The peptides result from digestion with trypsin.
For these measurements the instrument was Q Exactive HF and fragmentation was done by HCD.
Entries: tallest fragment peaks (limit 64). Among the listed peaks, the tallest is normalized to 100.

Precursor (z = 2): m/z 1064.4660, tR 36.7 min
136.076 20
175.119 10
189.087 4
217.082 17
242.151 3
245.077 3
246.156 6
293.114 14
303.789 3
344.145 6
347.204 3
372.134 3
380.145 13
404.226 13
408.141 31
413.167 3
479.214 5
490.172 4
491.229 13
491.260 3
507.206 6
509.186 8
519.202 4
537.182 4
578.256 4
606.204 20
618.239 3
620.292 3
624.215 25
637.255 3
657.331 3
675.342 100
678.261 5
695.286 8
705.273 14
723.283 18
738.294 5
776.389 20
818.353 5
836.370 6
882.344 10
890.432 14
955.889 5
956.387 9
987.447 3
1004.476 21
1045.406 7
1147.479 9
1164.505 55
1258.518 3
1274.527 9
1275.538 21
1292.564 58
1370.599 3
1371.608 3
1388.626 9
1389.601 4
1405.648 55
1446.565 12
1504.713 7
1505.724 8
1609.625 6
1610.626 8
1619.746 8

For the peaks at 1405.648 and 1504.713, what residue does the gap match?
Taking the difference yields 99.065, in agreement with valine (V), residue mass 99.068.

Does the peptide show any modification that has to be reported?
Yes; carbamidomethylation on C9.

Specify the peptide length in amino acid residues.
19 residues.

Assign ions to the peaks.
mz,ion
175.119,y1 +R
246.156,y2 +A
347.204,y3 +T
404.226,y4 +G
491.260,y5 +S
675.342,y7 +PS
776.389,y8 +T
890.432,y9 +N
1004.476,y10 +N
1164.505,y11 +C(cam)
1292.564,y12 +Q
1405.648,y13 +L
1504.713,y14 +V
1619.746,y15 +D
217.082,b2 +SE
380.145,b3 +Y
509.186,b4 +E
624.215,b5 +D
723.283,b6 +V
836.370,b7 +L
657.331,y7-18
987.447,y10-17
1147.479,y11-17
1275.538,y12-17
1388.626,y13-17
606.204,b5-18
705.273,b6-18
818.353,b7-18
189.087,a2
695.286,a6
242.151,internal LQ
245.077,internal ED
293.114,internal EY
344.145,internal EDV
408.141,internal YED
490.172,internal C(cam)NNT
507.206,internal YEDV
537.182,internal EYED
136.076,immonium Y
1505.724,y14 iso1

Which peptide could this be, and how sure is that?
SEYEDVLQC(cam)NNTPSSGTAR
Confidence: 99%

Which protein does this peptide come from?
Aminopeptidase W07G4.4 (LOC116302420, A0A6P8IMG4, Actinia tenebrosa), residues 435 to 453.

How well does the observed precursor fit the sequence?
The expected m/z is 1064.4660, making the error 0.0 ppm.

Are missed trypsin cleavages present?
No, none.

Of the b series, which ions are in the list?
b2, b3, b4, b5, b6 and b7.